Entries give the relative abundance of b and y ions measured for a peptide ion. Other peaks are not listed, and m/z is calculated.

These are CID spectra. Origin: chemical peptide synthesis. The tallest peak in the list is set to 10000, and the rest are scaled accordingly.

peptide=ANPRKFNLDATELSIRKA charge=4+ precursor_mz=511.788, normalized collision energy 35
186.0873,475 b2
189.7836,22 b5 3+
192.1272,17 y5 3+
218.1499,69 y2
229.8219,10 y6 3+
238.8064,38 b6 3+
244.1712,85 y4 2+
272.8361,38 y7 3+
276.8207,12 b7 3+
283.1401,8 b3
284.1717,74 b5 2+
287.6872,740 y5 2+
306.5187,33 y8 3+
330.1977,26 y9 3+
344.2292,2732 y6 2+
352.8577,28 b9 3+
357.7059,513 b6 2+
368.5400,58 y10 3+
374.2510,515 y3
376.5367,99 b10 3+
406.2347,161 y11 3+
408.7505,135 y7 2+
410.2193,73 b11 3+
414.7274,240 b7 2+
439.2412,244 b4
444.2490,138 y12 3+
459.2744,415 y8 2+
471.2694,241 b8 2+
487.3351,1328 y4
493.2718,975 y13 3+
519.9388,169 b14 3+
528.7829,202 b9 2+
535.9702,10 y14 3+
552.3064,1328 y10 2+
557.6335,231 b15 3+
564.3015,295 b10 2+
567.3362,484 b5
574.3671,3457 y5
588.0038,339 y15 3+
608.8484,1460 y11 2+
609.6672,615 b16 3+
614.8253,2554 b11 2+
620.3548,10000 y16 3+
658.3691,1810 y17 3+
665.8699,701 y12 2+
679.3466,4238 b12 2+
687.4512,858 y6
714.4045,148 b6
735.8886,674 b13 2+
739.4041,210 y13 2+
779.4046,169 b14 2+
803.4516,89 y14 2+
816.4938,189 y7
828.4475,56 b7
881.5021,35 y15 2+
917.5414,65 y8
941.5316,73 b8
988.5786,41 y9
1056.5585,28 b9
1103.6055,30 y10
1216.6896,9 y11
1357.6859,14 b12

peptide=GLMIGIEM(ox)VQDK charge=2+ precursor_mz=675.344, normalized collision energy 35
262.1397,762 y2
302.1533,1829 b3
383.1760,147 y6 2+
390.1983,1447 y3
415.2374,2244 b4
439.7180,22 y7 2+
468.2288,152 y8 2+
472.2588,1449 b5
489.2667,1492 y4
524.7708,2322 y9 2+
585.3429,2849 b6
590.2910,4119 y10 2+
636.3021,2515 y5
646.8331,1300 y11 2+
714.3855,1333 b7
765.3447,5078 y6
861.4209,1265 b8
878.4288,2441 y7
935.4503,10000 y8
960.4893,2316 b9
1048.5343,2408 y9
1088.5479,2646 b10
1179.5748,305 y10
1203.5748,843 b11

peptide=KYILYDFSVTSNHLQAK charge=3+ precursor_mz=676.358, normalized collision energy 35
218.1499,370 y2
230.1499,54 y4 2+
259.6705,32 b4 2+
292.1656,367 b2
298.6794,23 y5 2+
341.2021,19 b5 2+
346.2085,507 y3
355.7008,150 y6 2+
398.7156,54 b6 2+
399.2169,476 y7 2+
405.2496,679 b3
449.7407,1484 y8 2+
459.2926,1041 y4
472.2498,53 b7 2+
499.2749,913 y9 2+
515.7659,210 b8 2+
518.3337,1084 b4
542.7909,529 y10 2+
565.3000,112 b9 2+
596.3515,1036 y5
615.8239,347 b10 2+
616.3251,2467 y11 2+
659.3399,609 b11 2+
681.3970,497 b5
710.3944,892 y6
755.3702,3972 y13 2+
784.8908,892 b13 2+
796.4240,1229 b6
797.4265,2695 y7
811.9123,6997 y14 2+
841.4329,1068 b14 2+
868.4543,10000 y15 2+
898.4741,4395 y8
943.4924,696 b7
997.5425,723 y9
1030.5244,700 b8
1084.5746,825 y10
1129.5928,713 b9
1230.6405,122 b10
1231.6429,557 y11
1317.6725,40 b11
1346.6699,240 y12
1431.7155,126 b12
1509.7333,128 y13
1622.8173,79 y14
1681.8584,124 b14

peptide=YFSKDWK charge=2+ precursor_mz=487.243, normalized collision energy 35
147.1128,67 y1
288.6606,580 y4 2+
311.1390,654 b2
321.1501,3 b5 2+
333.1921,8970 y2
398.1711,166 b3
405.7109,320 y6 2+
414.1898,16 b6 2+
448.2191,245 y3
526.2660,596 b4
576.3140,179 y4
641.2930,10000 b5
663.3461,3447 y5
810.4145,399 y6
827.3723,237 b6

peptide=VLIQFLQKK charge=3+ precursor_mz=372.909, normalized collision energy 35
147.1128,15 y1
213.1598,863 b2
258.6788,11 y4 2+
275.2078,11 y2
326.2438,20 b3
332.2130,30 y5 2+
396.2423,192 y6 2+
403.2664,39 y3
452.7844,10000 y7 2+
485.8078,8 b8 2+
509.3264,1715 y8 2+
516.3504,21 y4
601.3708,30 b5
663.4188,93 y5
714.4549,2 b6
791.4774,12 y6
842.5134,6 b7

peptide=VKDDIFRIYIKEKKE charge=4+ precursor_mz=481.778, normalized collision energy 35
148.0604,151 y1
178.4358,3 y4 3+
221.1342,16 y5 3+
228.1707,207 b2
258.8289,51 y6 3+
267.1501,32 y4 2+
276.1554,255 y2
286.1579,11 b5 2+
292.1642,2 b7 3+
313.1833,25 y7 3+
329.8589,6 b8 3+
331.1976,74 y5 2+
343.1976,127 b3
350.8780,22 y8 3+
359.6921,17 b6 2+
384.2133,9 b9 3+
404.2504,214 y3
437.7427,34 b7 2+
451.9345,113 y10 3+
458.2245,679 b4
469.2713,183 y7 2+
489.6292,1443 y11 3+
494.2847,65 b8 2+
507.6206,79 b12 3+
525.8134,44 y8 2+
527.9715,1194 y12 3+
533.2930,327 y4
566.3138,10000 y13 3+
571.3086,32 b5
575.8164,298 b9 2+
603.8639,1251 y9 2+
609.0121,5259 y14 3+
632.3585,348 b10 2+
661.3879,338 y5
677.3981,338 y10 2+
696.4059,54 b11 2+
733.9401,299 y11 2+
774.4720,77 y6
791.4536,171 y12 2+
824.9747,120 b13 2+
848.9670,173 y13 2+
874.4781,21 b7
937.5353,23 y7
987.5622,5 b8
1050.6194,6 y8
1150.6255,20 b9
1263.7096,10 b10

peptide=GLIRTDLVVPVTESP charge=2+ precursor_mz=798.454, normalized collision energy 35
284.1969,8 b3
332.1452,28 y3
385.2320,6 b7 2+
433.1929,181 y4
440.2980,33 b4
484.3004,9 b9 2+
532.2613,313 y5
541.3456,31 b5
582.3610,46 b11 2+
629.3141,6636 y6
632.8848,151 b12 2+
656.3726,100 b6
697.4061,369 b13 2+
713.4010,35 y13 2+
728.3825,1448 y7
740.9221,3960 b14 2+
769.4567,219 b7
827.4509,113 y8
868.5251,1931 b8
940.5350,66 y9
967.5935,10000 b9
1055.5619,17 y10
1064.6462,571 b10
1156.6096,22 y11
1163.7147,1025 b11
1264.7623,160 b12
1312.7107,22 y12
1393.8049,645 b13
1425.7948,3 y13
1480.8369,185 b14

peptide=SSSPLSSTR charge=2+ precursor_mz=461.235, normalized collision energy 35
175.0713,1587 b2
175.1190,1587 y1
262.1034,989 b3
276.1666,514 y2
282.1610,95 y5 2+
330.6874,8672 y6 2+
359.1561,170 b4
363.1987,1211 y3
374.2034,9717 y7 2+
417.7194,914 y8 2+
450.2307,2896 y4
472.2402,465 b5
559.2722,350 b6
563.3148,592 y5
646.3043,201 b7
660.3675,10000 y6
747.3519,3125 b8
747.3995,3125 y7
834.4316,48 y8

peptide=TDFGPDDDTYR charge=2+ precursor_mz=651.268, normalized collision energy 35
217.0819,367 b2
335.1456,4 y5 2+
338.1823,142 y2
364.1503,575 b3
421.1718,832 b4
439.2299,348 y3
441.1854,1323 y7 2+
469.6961,275 y8 2+
518.2245,46 b5
543.2303,10000 y9 2+
554.2569,417 y4
600.7438,278 y10 2+
633.2515,605 b6
669.2839,491 y5
748.2784,182 b7
784.3108,151 y6
863.3054,245 b8
881.3635,3491 y7
938.3850,3762 y8
964.3530,72 b9
1085.4534,999 y9
1127.4164,96 b10
1200.4803,22 y10